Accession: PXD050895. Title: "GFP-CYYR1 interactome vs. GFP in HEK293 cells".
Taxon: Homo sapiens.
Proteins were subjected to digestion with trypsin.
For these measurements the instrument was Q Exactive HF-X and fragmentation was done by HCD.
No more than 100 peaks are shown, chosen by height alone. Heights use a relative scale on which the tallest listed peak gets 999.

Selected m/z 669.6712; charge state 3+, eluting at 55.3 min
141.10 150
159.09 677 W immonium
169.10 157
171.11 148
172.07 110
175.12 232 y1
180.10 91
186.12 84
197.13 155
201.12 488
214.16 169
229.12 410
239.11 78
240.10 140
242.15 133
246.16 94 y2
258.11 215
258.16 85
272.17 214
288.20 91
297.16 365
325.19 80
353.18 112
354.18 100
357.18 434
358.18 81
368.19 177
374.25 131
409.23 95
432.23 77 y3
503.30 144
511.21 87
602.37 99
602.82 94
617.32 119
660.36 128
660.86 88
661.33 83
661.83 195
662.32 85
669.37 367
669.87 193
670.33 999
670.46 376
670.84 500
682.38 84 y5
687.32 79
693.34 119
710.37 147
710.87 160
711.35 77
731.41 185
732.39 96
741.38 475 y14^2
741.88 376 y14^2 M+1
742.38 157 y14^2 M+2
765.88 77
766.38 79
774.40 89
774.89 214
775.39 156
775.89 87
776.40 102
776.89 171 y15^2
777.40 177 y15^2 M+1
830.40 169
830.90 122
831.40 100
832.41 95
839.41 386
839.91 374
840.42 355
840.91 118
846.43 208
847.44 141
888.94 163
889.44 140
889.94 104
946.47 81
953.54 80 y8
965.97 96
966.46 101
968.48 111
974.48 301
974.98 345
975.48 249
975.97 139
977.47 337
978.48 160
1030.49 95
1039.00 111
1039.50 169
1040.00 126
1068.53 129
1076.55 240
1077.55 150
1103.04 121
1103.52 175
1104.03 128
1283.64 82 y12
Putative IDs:
* SAPAQAPTSGADLSAHLWAR 99%
Monoisotopic mass: 2005.9970 Da; Precursor error: -2.6 ppm; Protein match: Isoform 2 of 5'-nucleotidase domain-containing protein 2 (NT5DC2, Q9H857-2); Position in protein: 49-68; Protein's organism: Homo sapiens; Precursor neutral mass: 2005.992 Da